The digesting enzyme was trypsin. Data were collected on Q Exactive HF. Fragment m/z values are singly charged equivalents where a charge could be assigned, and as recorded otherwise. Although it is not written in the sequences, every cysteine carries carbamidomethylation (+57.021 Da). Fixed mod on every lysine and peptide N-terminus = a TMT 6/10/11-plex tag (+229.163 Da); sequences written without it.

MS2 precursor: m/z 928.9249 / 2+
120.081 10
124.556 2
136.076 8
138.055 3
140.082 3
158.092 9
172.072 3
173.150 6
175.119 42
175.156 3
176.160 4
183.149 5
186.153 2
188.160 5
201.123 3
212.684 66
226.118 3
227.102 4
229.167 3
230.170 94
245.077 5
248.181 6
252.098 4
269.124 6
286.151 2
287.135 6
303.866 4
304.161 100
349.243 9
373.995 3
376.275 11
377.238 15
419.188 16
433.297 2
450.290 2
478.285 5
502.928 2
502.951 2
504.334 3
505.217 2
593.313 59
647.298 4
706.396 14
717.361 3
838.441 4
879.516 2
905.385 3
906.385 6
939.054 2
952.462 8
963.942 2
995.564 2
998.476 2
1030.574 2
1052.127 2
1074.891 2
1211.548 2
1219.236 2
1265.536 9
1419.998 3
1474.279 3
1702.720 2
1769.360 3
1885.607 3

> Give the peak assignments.
175.119 -> y1+ | 304.161 -> y2+ | 419.188 -> y3+ | 647.298 -> y5+ | 905.385 -> y7+ | 377.238 -> b1+ | 478.285 -> b2+ | 593.313 -> b3+ | 706.396 -> b4+ | 952.462 -> b6+ | 158.092 -> y1-NH3+ | 286.151 -> y2-H2O+ | 287.135 -> y2-NH3+ | 349.243 -> a1+ | 450.290 -> a2+ | 245.077 -> internal DE | 120.081 -> immonium F | 230.170 -> tag ion

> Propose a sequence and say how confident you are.
FTDIMDEEIDDER, probability 99%